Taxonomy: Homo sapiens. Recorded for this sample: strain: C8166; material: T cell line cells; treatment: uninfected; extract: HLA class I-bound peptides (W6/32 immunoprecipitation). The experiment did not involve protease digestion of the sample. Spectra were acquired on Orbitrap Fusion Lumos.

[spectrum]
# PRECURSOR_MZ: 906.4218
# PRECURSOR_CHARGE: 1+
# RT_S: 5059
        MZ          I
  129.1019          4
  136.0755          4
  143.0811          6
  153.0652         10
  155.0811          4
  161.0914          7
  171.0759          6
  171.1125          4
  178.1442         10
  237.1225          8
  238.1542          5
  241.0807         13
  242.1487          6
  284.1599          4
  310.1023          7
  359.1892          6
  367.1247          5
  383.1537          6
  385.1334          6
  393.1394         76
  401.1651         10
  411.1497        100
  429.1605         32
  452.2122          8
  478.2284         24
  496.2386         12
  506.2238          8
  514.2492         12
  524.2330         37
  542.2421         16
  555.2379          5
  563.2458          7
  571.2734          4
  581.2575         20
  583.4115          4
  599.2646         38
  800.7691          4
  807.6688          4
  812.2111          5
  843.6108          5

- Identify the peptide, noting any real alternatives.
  {"(pyro)-QESTIGAAF": "99%"}

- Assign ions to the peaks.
  m/z 143.0811: internal AA
m/z 171.1125: internal IG
m/z 237.1225: y2
m/z 241.0807: b2
m/z 242.1487: internal IGA
m/z 359.1892: internal STIG
m/z 401.1651: a4
m/z 411.1497: b4-H2O
m/z 429.1605: b4
m/z 514.2492: a5
m/z 524.2330: b5-H2O
m/z 542.2421: b5
m/z 571.2734: a6
m/z 581.2575: b6-H2O
m/z 599.2646: b6

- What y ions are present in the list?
  y2.

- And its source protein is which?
  Ras-related protein Rab-5A (RAB5A, P20339), residues 49 to 57 (shared; other genes: 2).

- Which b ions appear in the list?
  b2, b4, b5 and b6.

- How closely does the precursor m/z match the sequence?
  Compared with the calculated m/z (906.4203), the error amounts to +1.6 ppm.